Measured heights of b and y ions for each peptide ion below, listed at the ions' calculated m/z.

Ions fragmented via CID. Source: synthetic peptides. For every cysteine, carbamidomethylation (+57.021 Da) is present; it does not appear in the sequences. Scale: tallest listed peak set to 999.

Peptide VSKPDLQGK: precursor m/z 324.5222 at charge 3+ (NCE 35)
peak 436.745 / 999 y8^2,
peak 393.229 / 250 y7^2,
peak 657.357 / 60 y6,
peak 187.108 / 40 b2,
peak 315.203 / 10 b3,
peak 384.716 / 10 b7^2,
peak 413.227 / 10 b8^2,
peak 445.277 / 10 y4

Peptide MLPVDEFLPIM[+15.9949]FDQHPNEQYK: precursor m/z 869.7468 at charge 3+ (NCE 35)
peak 1182.054 / 999 y19^2,
peak 832.391 / 666 b7,
peak 1083.994 / 400 y17^2,
peak 961.959 / 266 y15^2,
peak 888.425 / 200 y14^2,
peak 1026.480 / 200 y16^2,
peak 1085.503 / 200 b18^2,
peak 945.475 / 67 b8,
peak 1133.528 / 67 y18^2

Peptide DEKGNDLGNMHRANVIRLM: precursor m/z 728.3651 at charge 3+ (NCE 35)
peak 905.962 / 999 y16^2,
peak 684.310 / 619 b12^2,
peak 762.916 / 579 y13^2,
peak 706.374 / 230 y12^2,
peak 877.451 / 170 y15^2,
peak 820.430 / 130 y14^2,
peak 970.009 / 110 y17^2,
peak 659.263 / 90 b6,
peak 486.792 / 40 y8^2,
peak 555.322 / 40 y9^2,
peak 719.828 / 40 b13^2,
peak 816.476 / 30 y7,
peak 430.193 / 20 b4,
peak 532.328 / 20 y4,
peak 544.236 / 20 b5,
peak 620.842 / 20 y10^2,
peak 631.396 / 20 y5,
peak 745.439 / 20 y6,
peak 415.188 / 10 b8^2,
peak 960.977 / 10 b17^2

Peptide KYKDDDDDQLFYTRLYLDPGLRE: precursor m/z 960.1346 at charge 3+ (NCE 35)
peak 1154.542 / 999 b18^2,
peak 571.320 / 579 y5,
peak 942.504 / 120 y15^2,
peak 1115.045 / 100 y18^2,
peak 1230.072 / 70 y20^2,
peak 1057.531 / 60 y17^2,
peak 1172.558 / 60 y19^2,
peak 1375.651 / 50 y22^2,
peak 824.362 / 40 b13^2,
peak 880.368 / 40 b7,
peak 650.314 / 30 b5,
peak 765.341 / 30 b6,
peak 902.413 / 30 b14^2,
peak 995.395 / 30 b8,
peak 1000.018 / 30 y16^2,
peak 1294.119 / 30 y21^2,
peak 821.933 / 20 y13^2,
peak 878.475 / 20 y14^2,
peak 1231.679 / 20 y10,
peak 1288.121 / 20 b21^2,
peak 1366.172 / 20 b22^2,
peak 748.399 / 10 y12^2,
peak 1040.487 / 10 b16^2,
peak 1097.029 / 10 b17^2

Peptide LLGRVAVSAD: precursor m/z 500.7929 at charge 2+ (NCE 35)
peak 709.472 / 999 b7,
peak 774.410 / 340 y8,
peak 434.274 / 280 b9^2,
peak 610.404 / 270 b6,
peak 292.114 / 250 y3,
peak 796.504 / 220 b8,
peak 391.182 / 120 y4,
peak 205.082 / 90 y2,
peak 867.541 / 80 b9,
peak 227.175 / 70 b2,
peak 398.756 / 60 b8^2,
peak 539.366 / 60 b5,
peak 462.219 / 40 y5,
peak 440.298 / 30 b4,
peak 444.251 / 30 y9^2,
peak 355.240 / 20 b7^2,
peak 561.288 / 20 y6,
peak 887.495 / 20 y9

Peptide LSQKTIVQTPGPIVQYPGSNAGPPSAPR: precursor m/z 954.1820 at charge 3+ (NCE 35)
peak 1107.554 / 999 y12,
peak 931.481 / 909 y19^2,
peak 877.496 / 470 b16^2,
peak 554.281 / 330 y12^2,
peak 999.583 / 270 b9,
peak 982.005 / 240 y20^2,
peak 898.536 / 230 b8,
peak 1270.617 / 220 y13,
peak 681.368 / 200 y7,
peak 624.346 / 180 y6,
peak 770.477 / 160 b7,
peak 635.812 / 150 y13^2,
peak 1046.035 / 150 y21^2,
peak 1090.589 / 150 b21^2,
peak 795.964 / 130 b15^2,
peak 1119.100 / 130 b22^2,
peak 1095.569 / 120 y22^2,
peak 1398.676 / 110 y14,
peak 671.409 / 90 b6,
peak 854.444 / 90 y17^2,
peak 1753.985 / 80 b16,
peak 752.405 / 70 y8,
peak 1096.636 / 70 b10,
peak 682.401 / 60 b13^2,
peak 926.022 / 60 b17^2,
peak 1590.921 / 60 b15,
peak 699.842 / 50 y14^2,
peak 866.448 / 50 y9,
peak 1295.187 / 50 b26^2,
peak 1363.794 / 50 b13,
peak 731.935 / 40 b14^2,
peak 1153.658 / 40 b11,
peak 1259.669 / 40 b25^2,
peak 1497.745 / 40 y15,
peak 749.376 / 30 y15^2,
peak 882.955 / 30 y18^2,
peak 1010.501 / 30 y11,
peak 1055.071 / 30 b20^2,
peak 1462.863 / 30 b14,
peak 343.209 / 20 y3,
peak 527.294 / 20 y5,
peak 558.325 / 20 b5,
peak 998.049 / 20 b19^2,
peak 1152.111 / 20 y23^2,
peak 1202.635 / 20 y24^2,
peak 1250.710 / 20 b12,
peak 1266.682 / 20 y25^2,
peak 272.172 / 10 y2,
peak 329.182 / 10 b3,
peak 457.277 / 10 b4,
peak 577.332 / 10 b11^2

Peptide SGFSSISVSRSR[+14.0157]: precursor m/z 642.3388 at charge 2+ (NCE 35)
peak 618.368 / 999 y5,
peak 705.400 / 719 y6,
peak 1095.543 / 639 b11,
peak 570.312 / 579 y10^2,
peak 1008.511 / 470 b10,
peak 496.778 / 460 y9^2,
peak 598.823 / 390 y11^2,
peak 519.300 / 380 y4,
peak 453.262 / 350 y8^2,
peak 818.484 / 330 y7,
peak 548.275 / 310 b11^2,
peak 276.167 / 290 y2,
peak 432.268 / 290 y3,
peak 292.129 / 280 b3,
peak 379.161 / 280 b4,
peak 189.135 / 270 y1,
peak 579.277 / 260 b6,
peak 466.193 / 230 b5,
peak 353.204 / 210 y6^2,
peak 409.746 / 160 y7^2,
peak 504.759 / 150 b10^2,
peak 852.410 / 140 b9,
peak 992.548 / 130 y9,
peak 905.516 / 100 y8,
peak 666.309 / 80 b7,
peak 765.378 / 60 b8,
peak 1139.617 / 20 y10

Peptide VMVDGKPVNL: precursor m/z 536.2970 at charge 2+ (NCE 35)
peak 841.478 / 999 y8,
peak 742.409 / 456 y7,
peak 231.116 / 413 b2,
peak 470.750 / 217 b9^2,
peak 627.382 / 195 y6,
peak 330.185 / 130 b3,
peak 421.243 / 130 y8^2,
peak 445.212 / 130 b4,
peak 442.266 / 109 y4,
peak 486.763 / 109 y9^2,
peak 826.449 / 109 b8,
peak 630.328 / 65 b6,
peak 246.145 / 43 y2,
peak 940.492 / 43 b9,
peak 502.233 / 22 b5,
peak 972.518 / 22 y9

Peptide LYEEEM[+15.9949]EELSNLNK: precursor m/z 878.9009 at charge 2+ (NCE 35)
peak 575.315 / 999 y5,
peak 1182.487 / 709 b9,
peak 688.399 / 539 y6,
peak 1351.605 / 380 y11,
peak 1093.519 / 370 y9,
peak 1222.562 / 370 y10,
peak 488.283 / 360 y4,
peak 946.484 / 360 y8,
peak 1496.646 / 360 b12,
peak 1069.403 / 350 b8,
peak 817.441 / 310 y7,
peak 740.827 / 300 y12^2,
peak 1480.647 / 270 y12,
peak 1269.519 / 230 b10,
peak 940.360 / 220 b7,
peak 811.318 / 160 b6,
peak 822.359 / 160 y13^2,
peak 1383.562 / 130 b11,
peak 1610.689 / 130 b13,
peak 374.240 / 120 y3,
peak 535.240 / 120 b4,
peak 277.155 / 110 b2,
peak 406.197 / 110 b3,
peak 261.156 / 100 y2,
peak 664.282 / 90 b5,
peak 611.785 / 20 y10^2

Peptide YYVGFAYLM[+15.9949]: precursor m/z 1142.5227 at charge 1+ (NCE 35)
peak 977.477 / 999 b8,
peak 864.393 / 579 b7,
peak 701.329 / 370 b6,
peak 717.328 / 260 y6,
peak 816.396 / 260 y7,
peak 513.238 / 80 y4,
peak 660.306 / 70 y5,
peak 442.201 / 60 y3,
peak 630.292 / 60 b5,
peak 979.459 / 20 y8,
peak 426.202 / 10 b3

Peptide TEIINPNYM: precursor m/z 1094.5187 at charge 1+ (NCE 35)
peak 524.217 / 999 y4,
peak 945.468 / 989 b8,
peak 638.260 / 529 y5,
peak 751.344 / 140 y6,
peak 782.404 / 130 b7,
peak 571.309 / 120 b5,
peak 864.428 / 110 y7,
peak 668.361 / 40 b6,
peak 427.165 / 30 y3,
peak 344.182 / 20 b3,
peak 457.266 / 20 b4